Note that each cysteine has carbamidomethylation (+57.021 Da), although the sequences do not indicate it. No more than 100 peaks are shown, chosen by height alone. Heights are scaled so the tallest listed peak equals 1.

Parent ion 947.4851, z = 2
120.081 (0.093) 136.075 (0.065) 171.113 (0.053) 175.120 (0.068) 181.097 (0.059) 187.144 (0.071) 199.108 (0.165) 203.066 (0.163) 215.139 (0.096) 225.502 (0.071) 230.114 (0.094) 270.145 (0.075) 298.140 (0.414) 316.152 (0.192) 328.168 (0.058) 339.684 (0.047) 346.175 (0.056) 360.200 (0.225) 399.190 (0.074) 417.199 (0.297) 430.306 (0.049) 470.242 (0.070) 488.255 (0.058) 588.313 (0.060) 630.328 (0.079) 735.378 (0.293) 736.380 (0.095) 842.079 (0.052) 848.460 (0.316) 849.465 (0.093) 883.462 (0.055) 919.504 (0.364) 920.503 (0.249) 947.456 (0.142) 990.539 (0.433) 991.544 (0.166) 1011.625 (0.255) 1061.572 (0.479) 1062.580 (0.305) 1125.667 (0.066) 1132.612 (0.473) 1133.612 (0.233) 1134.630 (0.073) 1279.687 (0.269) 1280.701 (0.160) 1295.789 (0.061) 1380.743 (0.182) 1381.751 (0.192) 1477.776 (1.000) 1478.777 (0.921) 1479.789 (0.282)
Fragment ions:
mz,ion
175.120,y1 +R
360.200,y3 +NA
588.313,y5 +ID
735.378,y6 +F
848.460,y7 +L
919.504,y8 +A
990.539,y9 +A
1061.572,y10 +A
1132.612,y11 +A
1279.687,y12 +F
1380.743,y13 +T
1477.776,y14 +P
203.066,b2 +DS
316.152,b3 +L
417.199,b4 +T
298.140,b3-H2O
399.190,b4-H2O
171.113,internal-TP-CO
181.097,internal-TP-H2O
187.144,internal-LT-CO
199.108,internal-TP
215.139,internal-LT
328.168,internal-PTF-H2O
346.175,internal-PTF
488.255,internal-PTFAA
120.081,F immonium
736.380,y6 isotope
849.465,y7 isotope
920.503,y8 isotope
991.544,y9 isotope
1062.580,y10 isotope
1133.612,y11 isotope
1280.701,y12 isotope
1381.751,y13 isotope
1478.777,y14 isotope
1479.789,y14 2nd isotope
Interpretation: DSLTPTFAAAALFIDNAR [99%]
Modifications: none
Molecular formula: C85H132N22O27
Theoretical neutral mass: 1892.9632 Da
Mass error: -4.0 ppm
Intensity explained: 87%
Bonds covered: 14 of 17
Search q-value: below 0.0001
Protein: Glucose-6-phosphate 1-dehydrogenase (LOC101253589, A0A3Q7HAH2)
Precursor neutral mass: 1892.956 Da

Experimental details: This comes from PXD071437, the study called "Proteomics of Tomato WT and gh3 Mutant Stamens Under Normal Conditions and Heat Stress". The material is from Solanum lycopersicum. The sample: strain: Micro-Tom; material: stamens from 10 mm floral buds. Proteins were proteolysed with trypsin. Measured on Q Exactive.